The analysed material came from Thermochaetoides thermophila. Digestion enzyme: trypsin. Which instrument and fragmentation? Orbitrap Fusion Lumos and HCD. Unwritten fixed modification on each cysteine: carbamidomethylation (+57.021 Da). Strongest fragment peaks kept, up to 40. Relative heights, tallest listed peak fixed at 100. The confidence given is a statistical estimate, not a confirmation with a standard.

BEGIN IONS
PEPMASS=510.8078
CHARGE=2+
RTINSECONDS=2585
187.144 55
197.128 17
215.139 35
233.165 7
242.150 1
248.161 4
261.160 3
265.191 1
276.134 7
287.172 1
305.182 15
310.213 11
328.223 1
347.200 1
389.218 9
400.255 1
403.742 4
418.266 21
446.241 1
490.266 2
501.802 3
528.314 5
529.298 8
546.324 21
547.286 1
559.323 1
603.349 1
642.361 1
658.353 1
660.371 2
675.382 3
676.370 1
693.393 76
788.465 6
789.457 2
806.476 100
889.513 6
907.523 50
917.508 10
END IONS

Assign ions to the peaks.
ion	m/z
y2	248.161
y3	305.182
y4	418.266
y5	546.324
y6	693.393
y6^2	347.200
y7	806.476
y7^2	403.742
y8	907.523
b2	215.139
b3	328.223
b5	603.349
y3-H2O	287.172
y4-H2O	400.255
y5-H2O	528.314
y5-NH3	529.298
y6-H2O	675.382
y6-NH3	676.370
y7-H2O	788.465
y7-NH3	789.457
y8-H2O	889.513
b2-H2O	197.128
b3-H2O	310.213
a2	187.144
precursor-H2O^2	501.802
internal-LF-CO	233.165
internal-QL	242.150
internal-LF	261.160
internal-FQ	276.134
internal-LFQ	389.218
internal-FQLG	446.241
internal-TLFQ	490.266

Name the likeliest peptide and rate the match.
LTLFQLGTK (very high, 99%)